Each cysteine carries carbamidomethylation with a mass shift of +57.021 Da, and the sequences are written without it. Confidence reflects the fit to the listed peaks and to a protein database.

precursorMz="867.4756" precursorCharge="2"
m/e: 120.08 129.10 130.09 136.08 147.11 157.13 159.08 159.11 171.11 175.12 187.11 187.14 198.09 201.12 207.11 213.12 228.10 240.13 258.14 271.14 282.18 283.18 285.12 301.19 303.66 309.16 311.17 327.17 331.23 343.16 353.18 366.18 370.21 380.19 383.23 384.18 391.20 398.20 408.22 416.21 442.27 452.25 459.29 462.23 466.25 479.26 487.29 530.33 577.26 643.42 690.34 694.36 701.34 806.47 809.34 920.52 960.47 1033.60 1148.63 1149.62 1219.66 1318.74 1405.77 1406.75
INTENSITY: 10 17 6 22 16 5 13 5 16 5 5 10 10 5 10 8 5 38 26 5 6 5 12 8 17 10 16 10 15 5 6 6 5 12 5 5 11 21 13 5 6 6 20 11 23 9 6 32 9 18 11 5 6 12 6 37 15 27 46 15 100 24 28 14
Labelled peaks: 147.11 is y1 +K, 331.23 is y3 +AI, 459.29 is y4 +Q, 530.33 is y5 +A, 643.42 is y6 +L, 806.47 is y7 +Y, 920.52 is y8 +N, 1033.60 is y9 +I, 1148.63 is y10 +D, 1219.66 is y11 +A, 1318.74 is y12 +V, 1405.77 is y13 +S, 171.11 is b2 +LG, 258.14 is b3 +S, 416.21 is b5 +AS, 701.34 is b8 +VAD, 129.10 is y1-H2O, 130.09 is y1-NH3, 442.27 is y4-NH3, 452.25 is y8-NH3^2, 240.13 is b3-H2O, 311.17 is b4-H2O, 398.20 is b5-H2O, 159.08 is int. SA, 159.11 is int. SV-CO, 187.11 is int. SV, 271.14 is int. AQA, 343.16 is int. DIN, 391.20 is int. INY, 462.23 is int. NYLA, 136.08 is imm. Y
Peptide: LGSASVADINYLAQAIK [confident, 99%]
Modifications: none | Elemental formula: C77H128N20O25 | Mass error: +0.4 ppm | Intensity explained: 67% | Backbone bonds with an ion: 14 of 16 | Protein: Acetolactate synthase AlsS (alsS, A0AAX1K318) | Residues: 186-202 | Organism: Streptococcus mutans | Precursor neutral mass: 1732.937 Da

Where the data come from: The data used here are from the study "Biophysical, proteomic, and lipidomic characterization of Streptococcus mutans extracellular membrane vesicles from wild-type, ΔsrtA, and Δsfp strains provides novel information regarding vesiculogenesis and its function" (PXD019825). Sample from Streptococcus mutans serotype C. The sample: material: cytoplasmic membrane; medium: Terleckyj defined medium; genotype: wild type. The peptides come from proteins digested with trypsin. The instrument in this experiment was Q Exactive HF.